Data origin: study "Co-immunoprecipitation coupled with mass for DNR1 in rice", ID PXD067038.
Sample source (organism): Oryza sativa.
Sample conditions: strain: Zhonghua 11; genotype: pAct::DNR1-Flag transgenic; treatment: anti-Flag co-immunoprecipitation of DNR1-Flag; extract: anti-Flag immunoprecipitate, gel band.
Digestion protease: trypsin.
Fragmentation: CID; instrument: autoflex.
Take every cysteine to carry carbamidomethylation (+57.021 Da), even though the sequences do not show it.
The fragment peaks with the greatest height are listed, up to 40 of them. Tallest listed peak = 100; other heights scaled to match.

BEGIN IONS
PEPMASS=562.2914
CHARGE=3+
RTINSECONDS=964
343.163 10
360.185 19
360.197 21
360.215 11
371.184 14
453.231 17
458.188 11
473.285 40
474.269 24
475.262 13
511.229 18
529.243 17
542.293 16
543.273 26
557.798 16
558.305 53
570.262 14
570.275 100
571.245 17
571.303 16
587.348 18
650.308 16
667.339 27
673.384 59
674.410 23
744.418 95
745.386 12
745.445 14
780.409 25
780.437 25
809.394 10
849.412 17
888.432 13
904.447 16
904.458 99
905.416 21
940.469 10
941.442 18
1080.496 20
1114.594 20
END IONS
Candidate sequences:
1. VQDN[Deamidated]IPICASIIGQR - fair, 70%
2. VQ[Deamidated]DNIPICASIIGQR - speculative, 5%
3. VQDNIPICASIIGQR isolated at M+1 - speculative, 5%
4. VQDNIPICASIIGQ[Deamidated]R - speculative, 5%
Measured neutral mass: 1683.852 Da
Identified fragments for the first candidate:
360.197	y3+
473.285	y4+
904.458	y8+
1114.594	y10+
557.798	y10++
343.163	b3+
458.188	b4+
941.442	b8+
650.308	b6-H2O+
529.243	int PICAS